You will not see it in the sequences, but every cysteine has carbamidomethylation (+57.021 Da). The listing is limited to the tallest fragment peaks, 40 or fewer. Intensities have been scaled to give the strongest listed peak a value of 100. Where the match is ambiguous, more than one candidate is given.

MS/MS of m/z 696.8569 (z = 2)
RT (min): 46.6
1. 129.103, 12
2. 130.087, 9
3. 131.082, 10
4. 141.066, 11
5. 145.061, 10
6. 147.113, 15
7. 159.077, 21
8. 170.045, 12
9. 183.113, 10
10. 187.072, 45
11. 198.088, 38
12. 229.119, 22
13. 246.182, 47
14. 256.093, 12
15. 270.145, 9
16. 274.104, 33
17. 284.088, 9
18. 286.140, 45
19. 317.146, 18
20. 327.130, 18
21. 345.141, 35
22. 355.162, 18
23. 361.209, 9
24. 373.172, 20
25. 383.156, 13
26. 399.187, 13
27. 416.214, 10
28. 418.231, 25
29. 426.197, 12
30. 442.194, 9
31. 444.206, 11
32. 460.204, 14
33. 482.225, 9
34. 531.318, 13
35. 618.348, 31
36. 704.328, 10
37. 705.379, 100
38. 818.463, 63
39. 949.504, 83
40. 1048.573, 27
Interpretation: ASGEVMISSLGDVK
Confidence in the match: secure
Formula: C58H101N15O22S; Monoisotopic mass: 1391.6966 Da; Precursor mass error: +1.9 ppm; Explained intensity: 87%; Bonds covered: 11 of 13; From protein: Methanethiol oxidase (SELENBP1, Q13228); Position in protein: 143-156; Protein's organism: Homo sapiens; Precursor neutral mass: 1391.699 Da
Peaks accounted for:
y1-H2O: 129.103
y1-NH3: 130.087
a2: 131.082
b2-H2O: 141.066
SG internal: 145.061
y1: 147.113
b2: 159.077
GE internal: 187.072
b3-H2O: 198.088
EV internal: 229.119
y2: 246.182
SGE-H2O internal: 256.093
SGE internal: 274.104
GEV internal: 286.140
a4: 317.146
b4-H2O: 327.130
b4: 345.141
y3: 361.209
SGEV internal: 373.172
a5: 416.214
y4: 418.231
b5-H2O: 426.197
b5: 444.206
y5: 531.318
y6: 618.348
y7: 705.379
y8: 818.463
y9: 949.504
y10: 1048.573

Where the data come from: Organism of origin: Homo sapiens. Note that fragmentation was by HCD.